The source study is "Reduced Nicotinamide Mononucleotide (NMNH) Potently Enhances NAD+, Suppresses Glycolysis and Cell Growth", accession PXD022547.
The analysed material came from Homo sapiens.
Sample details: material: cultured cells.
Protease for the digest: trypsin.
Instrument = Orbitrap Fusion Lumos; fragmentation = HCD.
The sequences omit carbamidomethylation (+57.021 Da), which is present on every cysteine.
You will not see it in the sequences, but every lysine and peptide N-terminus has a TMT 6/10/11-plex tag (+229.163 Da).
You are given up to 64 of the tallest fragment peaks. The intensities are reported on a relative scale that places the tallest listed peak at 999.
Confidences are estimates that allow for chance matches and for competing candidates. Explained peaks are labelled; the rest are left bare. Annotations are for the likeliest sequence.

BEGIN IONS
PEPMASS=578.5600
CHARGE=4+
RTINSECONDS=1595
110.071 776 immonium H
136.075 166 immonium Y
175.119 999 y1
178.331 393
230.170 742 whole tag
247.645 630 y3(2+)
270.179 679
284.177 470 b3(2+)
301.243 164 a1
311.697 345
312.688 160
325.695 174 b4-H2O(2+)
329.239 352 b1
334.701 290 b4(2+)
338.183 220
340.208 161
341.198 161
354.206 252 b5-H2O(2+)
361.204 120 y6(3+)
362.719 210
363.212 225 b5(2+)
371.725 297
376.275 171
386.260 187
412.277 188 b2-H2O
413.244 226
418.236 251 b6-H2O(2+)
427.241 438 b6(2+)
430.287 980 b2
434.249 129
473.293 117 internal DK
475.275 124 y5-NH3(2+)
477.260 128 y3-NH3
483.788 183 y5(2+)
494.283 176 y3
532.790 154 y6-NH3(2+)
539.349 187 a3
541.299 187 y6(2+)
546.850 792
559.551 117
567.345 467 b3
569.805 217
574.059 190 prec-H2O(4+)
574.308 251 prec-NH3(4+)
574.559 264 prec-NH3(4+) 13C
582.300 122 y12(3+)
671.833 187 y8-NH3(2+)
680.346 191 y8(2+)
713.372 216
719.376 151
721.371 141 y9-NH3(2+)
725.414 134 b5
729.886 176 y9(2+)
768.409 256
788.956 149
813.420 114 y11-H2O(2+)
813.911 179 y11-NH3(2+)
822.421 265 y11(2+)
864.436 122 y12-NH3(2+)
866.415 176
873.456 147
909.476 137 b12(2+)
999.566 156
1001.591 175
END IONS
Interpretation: VTHTGQVYDDKDYRR [0.99]
Chemical formula: C95[13C]8H161N27[15N]2O31; Calculated monoisotopic mass: 2310.2122 Da; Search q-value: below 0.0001; From protein: NADH dehydrogenase [ubiquinone] iron-sulfur protein 6, mitochondrial (NDUFS6, O75380); Position in protein: 39-53; Species: Homo sapiens; Neutral mass: 2310.211 Da; Residues whose order the peaks leave open: Y8-D9, K11-D12, Y13-R14